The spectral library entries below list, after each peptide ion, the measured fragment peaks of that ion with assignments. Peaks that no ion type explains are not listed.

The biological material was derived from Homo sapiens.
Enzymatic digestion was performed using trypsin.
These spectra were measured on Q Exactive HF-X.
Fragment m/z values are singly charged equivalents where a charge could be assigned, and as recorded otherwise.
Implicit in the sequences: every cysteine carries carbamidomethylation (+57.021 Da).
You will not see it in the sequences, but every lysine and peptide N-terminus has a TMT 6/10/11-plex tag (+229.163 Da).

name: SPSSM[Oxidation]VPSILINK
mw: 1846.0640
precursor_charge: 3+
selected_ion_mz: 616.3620
157.097   125 (int(PS-CO))
167.081   214 (int(PS-H2O))
185.092   269 (int(PS))
199.180   88 (int(IL-CO))
227.175   43 (int(IL))
230.170   792 (tag ion)
280.165   213 (int(PSI-H2O))
298.176   250 (int(PSI))
317.202   135 (b1)
376.275   579 (y1)
411.260   75 (int(PSIL))
473.291   144 (a3)
490.318   999 (y2)
501.286   167 (b3)
570.308   330 (b4-H2O)
586.375   43 (y3-NH3)
588.318   265 (b4)
603.402   727 (y3)
671.355   269 (b5-CH4SO)
716.486   416 (y4)
717.343   363 (b5-H2O)
735.354   912 (b5)
770.424   182 (b6-CH4SO)
806.427   183 (a6)
829.569   68 (y5)
834.422   627 (b6)
916.602   92 (y6)
931.473   40 (b7)
1000.495   103 (b8-H2O)
1013.655   199 (y7)
1018.507   81 (b8)
1131.587   43 (b9)
Certainty: almost certain

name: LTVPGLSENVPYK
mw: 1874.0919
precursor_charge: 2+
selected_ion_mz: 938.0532
136.076   37 (Imm-Y)
155.081   27 (int(PG))
230.170   493 (tag ion)
268.166   33 (int(PGL))
315.259   151 (a1)
331.125   14 (int(SEN))
343.254   271 (b1)
355.197   22 (int(TVPG))
376.276   280 (y1)
416.307   53 (a2)
426.291   93 (b2-H2O)
444.302   667 (b2)
484.240   29 (int(PGLSE))
515.376   201 (a3)
525.360   107 (b3-H2O)
539.340   33 (y2)
543.371   495 (b3)
598.283   70 (int(PGLSEN))
636.392   999 (y3)
697.445   59 (b5)
735.461   76 (y4)
782.534   30 (a6)
810.530   55 (b6)
849.504   50 (y5)
897.563   26 (b7)
978.547   32 (y6)
1026.606   38 (b8)
1065.578   72 (y7)
1112.654   15 (a9)
1140.647   141 (b9)
1211.721   40 (a10)
1235.682   22 (y9)
1239.715   100 (b10)
1315.719   26 (y10-NH3)
1332.736   325 (y10)
Certainty: almost certain

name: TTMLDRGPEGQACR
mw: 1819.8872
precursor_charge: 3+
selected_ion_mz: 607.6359
112.087   218 (Imm-R-NH3)
133.043   129 (Imm-C(cam))
158.092   165 (y1-NH3)
175.119   490 (y1)
230.170   487 (tag ion)
284.124   57 (int(GPE))
303.223   71 (a1)
318.123   246 (y2-NH3)
331.217   135 (b1)
335.149   66 (y2)
389.160   85 (y3-NH3)
406.187   81 (y3)
432.265   233 (b2)
474.263   153 (b6^2)
534.245   57 (y4)
563.306   397 (b3)
591.267   514 (y5)
601.966   138 (precursor-NH3^3)
676.389   186 (b4)
720.309   143 (y6)
791.418   412 (b5)
817.361   449 (y7)
874.383   634 (y8)
930.491   112 (b6-NH3)
1013.457   215 (y9-NH3)
1030.485   999 (y9)
1128.482   88 (y10-NH3)
1202.643   75 (a9)
1230.635   376 (b9)
1287.655   180 (b10)
1387.719   272 (a11)
1415.715   565 (b11)
1486.752   193 (b12)
1490.683   152 (y13)
Certainty: almost certain

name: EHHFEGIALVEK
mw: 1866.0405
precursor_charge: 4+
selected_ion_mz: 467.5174
102.055   34 (Imm-E)
110.071   237 (Imm-H)
120.081   139 (Imm-F)
230.170   145 (tag ion)
244.158   46 (y2-H2O^2)
257.140   12 (int(HF-CO))
277.118   19 (int(FE))
285.135   19 (int(HF))
334.140   70 (int(FEG))
358.265   15 (y1-H2O)
359.213   38 (b1)
376.276   356 (y1)
446.220   12 (b5-H2O^2)
471.199   16 (int(HFEG))
487.308   112 (y2-H2O)
496.272   229 (b2)
505.318   534 (y2)
604.387   105 (y3)
605.335   110 (a3)
633.331   421 (b3)
752.403   136 (a4)
780.398   213 (b4)
881.446   47 (a5)
909.441   316 (b5)
948.452   35 (b6-H2O)
966.463   999 (b6)
1051.552   448 (a7)
1061.537   11 (b7-H2O)
1079.547   212 (b7)
1150.584   182 (b8)
Certainty: almost certain